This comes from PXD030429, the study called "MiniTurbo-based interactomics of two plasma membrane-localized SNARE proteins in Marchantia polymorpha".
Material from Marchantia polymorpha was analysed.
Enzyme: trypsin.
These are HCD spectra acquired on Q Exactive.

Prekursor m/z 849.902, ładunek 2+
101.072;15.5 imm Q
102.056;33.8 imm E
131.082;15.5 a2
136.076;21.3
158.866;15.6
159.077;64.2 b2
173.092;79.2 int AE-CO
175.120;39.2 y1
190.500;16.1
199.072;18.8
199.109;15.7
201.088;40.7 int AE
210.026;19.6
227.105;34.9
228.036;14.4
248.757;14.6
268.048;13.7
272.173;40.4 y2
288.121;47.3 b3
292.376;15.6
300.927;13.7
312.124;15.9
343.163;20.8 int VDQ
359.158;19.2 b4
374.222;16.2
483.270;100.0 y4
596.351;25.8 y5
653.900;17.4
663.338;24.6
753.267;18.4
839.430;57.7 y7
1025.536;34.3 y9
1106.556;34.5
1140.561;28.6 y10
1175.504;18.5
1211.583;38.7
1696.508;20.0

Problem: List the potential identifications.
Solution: SAEAEADSVDQLPNPR (very high)

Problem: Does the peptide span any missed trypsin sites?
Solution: Zero missed sites.

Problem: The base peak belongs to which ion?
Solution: m/z 483.270 is assigned as y4, that is, the last 4 residues (PNPR), charge 1+.